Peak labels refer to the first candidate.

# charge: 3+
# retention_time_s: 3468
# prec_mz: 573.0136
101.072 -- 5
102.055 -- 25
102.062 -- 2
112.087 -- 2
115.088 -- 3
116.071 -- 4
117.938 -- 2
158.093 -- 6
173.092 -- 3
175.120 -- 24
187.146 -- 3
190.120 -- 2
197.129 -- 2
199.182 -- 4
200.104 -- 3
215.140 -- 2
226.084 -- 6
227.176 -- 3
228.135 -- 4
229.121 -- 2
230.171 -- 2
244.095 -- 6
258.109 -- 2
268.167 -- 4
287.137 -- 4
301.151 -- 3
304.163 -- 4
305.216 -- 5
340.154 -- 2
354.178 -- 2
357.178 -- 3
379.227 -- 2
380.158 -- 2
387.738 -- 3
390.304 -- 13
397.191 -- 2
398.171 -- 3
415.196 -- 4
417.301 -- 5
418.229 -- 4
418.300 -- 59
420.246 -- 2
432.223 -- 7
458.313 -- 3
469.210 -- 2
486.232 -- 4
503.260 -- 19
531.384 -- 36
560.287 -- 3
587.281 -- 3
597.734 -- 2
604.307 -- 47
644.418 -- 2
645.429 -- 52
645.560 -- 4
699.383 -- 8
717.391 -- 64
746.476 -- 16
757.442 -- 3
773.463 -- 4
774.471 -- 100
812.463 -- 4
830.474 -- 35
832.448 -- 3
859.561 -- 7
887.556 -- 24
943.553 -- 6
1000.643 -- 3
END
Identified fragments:
m/z 101.072: imm. Q
m/z 102.055: imm. E
m/z 112.087: imm. R-NH3
m/z 158.093: y1-NH3
m/z 173.092: int(TA)
m/z 175.120: y1
m/z 187.146: int(LT-CO)
m/z 197.129: int(LT-H2O)
m/z 199.182: int(LI-CO)
m/z 200.104: int(AQ)
m/z 215.140: int(LT)
m/z 226.084: int(NE-H2O)
m/z 227.176: int(LI)
m/z 228.135: int(IN)
m/z 244.095: int(NE)
m/z 258.109: int(QE)
m/z 287.137: y2-NH3
m/z 301.151: int(TAQ)
m/z 304.163: y2
m/z 305.216: cleaved tag
m/z 357.178: int(INE)
m/z 390.304: a1
m/z 415.196: y3-NH3
m/z 418.300: b1
m/z 432.223: y3
m/z 486.232: y4-NH3
m/z 503.260: y4
m/z 531.384: b2
m/z 587.281: y5-NH3
m/z 604.307: y5
m/z 645.429: b3
m/z 699.383: y6-H2O
m/z 717.391: y6
m/z 746.476: a4
m/z 757.442: b4-NH3
m/z 774.471: b4
m/z 812.463: y7-H2O
m/z 830.474: y7
m/z 859.561: a5
m/z 887.556: b5
m/z 943.553: y8
m/z 1000.643: b6
Possible identities:
1) (tmtpro)-IINELILTAQER: 99%
Monoisotopic mass: 1716.0106 Da; Share of listed intensity explained: 90%; Bonds covered: 11 of 11; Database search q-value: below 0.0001; Taxon: Mus musculus; Precursor neutral mass: 1716.019 Da; Order not fixed by the main ion series: none

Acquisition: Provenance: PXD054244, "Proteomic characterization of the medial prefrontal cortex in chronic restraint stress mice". Origin (species): Mus musculus. Conditions of this sample: material: medial prefrontal cortex. Digestion enzyme: trypsin. Instrument = Orbitrap Fusion Lumos.